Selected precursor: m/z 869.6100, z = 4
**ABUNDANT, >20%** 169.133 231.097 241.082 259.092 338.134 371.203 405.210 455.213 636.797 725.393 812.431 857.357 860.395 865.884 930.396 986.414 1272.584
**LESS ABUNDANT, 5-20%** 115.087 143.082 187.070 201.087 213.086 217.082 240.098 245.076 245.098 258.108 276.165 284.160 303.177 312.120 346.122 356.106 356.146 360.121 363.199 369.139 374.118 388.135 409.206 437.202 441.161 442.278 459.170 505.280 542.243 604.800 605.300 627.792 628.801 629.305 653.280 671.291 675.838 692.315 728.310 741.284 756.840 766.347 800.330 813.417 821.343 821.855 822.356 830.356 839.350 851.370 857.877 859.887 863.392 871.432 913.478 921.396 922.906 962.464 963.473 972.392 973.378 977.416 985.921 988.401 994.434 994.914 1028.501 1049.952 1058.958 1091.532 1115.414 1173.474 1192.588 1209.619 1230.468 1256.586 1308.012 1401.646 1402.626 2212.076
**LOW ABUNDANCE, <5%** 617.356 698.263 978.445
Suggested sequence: EEPVSEEGEEDEEQEAEEEPM(+15.99)DTSPSGLHSK
Certainty: highly likely
Modified residues: oxidation on M21; Theoretical neutral mass: 3474.3900 Da; Precursor error: +6.0 ppm; Matched intensity: 69%; Bonds covered: 21 of 30; Taxon: Homo sapiens; Residues whose order the peaks leave open: E10-D11, P20-M21, P25-L28, H29-K31
Assigned peaks: int. EG (187.070), int. EA (201.087), int. SE (217.082), a2 (231.097), int. EQ-H2O (240.098), b2-H2O (241.082), int. ED (245.076), int. PM(+15.99) (245.098), int. EQ (258.108), b2 (259.092), int. PVS (284.160), b3-H2O (338.134), int. SEE (346.122), int. EED-H2O (356.106), b3 (356.146), int. PM(+15.99)D (360.121), y7^2+ (363.199), y3 (371.203), int. EED (374.118), int. EEE (388.135), b4-H2O (437.202), b4 (455.213), int. EAEE (459.170), b5 (542.243), y12-CH4SO^2+ (604.800), y12-CH4SO^2+ isotope (605.300), y12-H2O^2+ (627.792), y12^2+ (636.797), b6-H2O (653.280), b6 (671.291), y13-H2O^2+ (692.315), y7 (725.393), y14-H2O^2+ (756.840), b7 (800.330), y8 (812.431), y15-H2O^2+ (821.343), y15-NH3^2+ (821.855), y15^2+ (830.356), b8-H2O (839.350), b8 (857.357), y16^2+ (865.884), y9 (913.478), y17-H2O^2+ (921.396), y17^2+ (930.396), y18-NH3^2+ (985.921), b9 (986.414), y18^2+ (994.434), y10 (1028.501), y19-H2O^2+ (1049.952), y19^2+ (1058.958), b11 (1230.468), y12 (1272.584), y13 (1401.646)

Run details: Taxon: Homo sapiens. The proteins underwent trypsin digestion. Peptide fragmentation: HCD.